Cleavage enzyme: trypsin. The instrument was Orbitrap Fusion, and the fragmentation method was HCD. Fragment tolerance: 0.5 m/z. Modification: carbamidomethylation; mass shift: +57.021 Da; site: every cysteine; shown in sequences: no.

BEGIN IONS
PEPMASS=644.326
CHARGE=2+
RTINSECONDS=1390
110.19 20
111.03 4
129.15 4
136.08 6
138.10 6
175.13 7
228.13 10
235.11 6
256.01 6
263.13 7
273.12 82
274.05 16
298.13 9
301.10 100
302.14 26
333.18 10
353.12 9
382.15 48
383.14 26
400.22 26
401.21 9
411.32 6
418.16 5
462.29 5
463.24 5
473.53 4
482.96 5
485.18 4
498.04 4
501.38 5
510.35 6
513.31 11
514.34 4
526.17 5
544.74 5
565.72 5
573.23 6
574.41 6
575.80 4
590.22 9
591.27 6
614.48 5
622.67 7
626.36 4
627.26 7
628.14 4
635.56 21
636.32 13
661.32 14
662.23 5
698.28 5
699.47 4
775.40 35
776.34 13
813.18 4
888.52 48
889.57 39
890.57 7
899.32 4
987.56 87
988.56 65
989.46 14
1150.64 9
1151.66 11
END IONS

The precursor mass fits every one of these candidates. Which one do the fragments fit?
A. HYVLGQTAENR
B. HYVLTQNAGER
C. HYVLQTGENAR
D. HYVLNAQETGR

D, i.e. HYVLNAQETGR. Matches among the b and y ions: 12 for A, 11 for B, 10 for C and 15 for D.

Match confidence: 99%
Assignments: [(301.10, "b2"), (987.56, "y9"), (273.12, "a2"), (988.56, "y9 iso1"), (382.15, "b3-H2O"), (888.52, "y8"), (775.40, "y7"), (400.22, "b3"), (635.56, "prec-H2O^2+"), (661.32, "y6"), (776.34, "y7 iso1"), (513.31, "b4"), (333.18, "y3"), (1150.64, "y10"), (401.21, "b3 iso1"), (590.22, "y5"), (175.13, "y1"), (627.26, "b5"), (136.08, "Y immonium"), (573.23, "y5-NH3"), (662.23, "y6 iso1"), (462.29, "y4"), (698.28, "b6"), (514.34, "b4 iso1"), (575.80, "y10^2+")]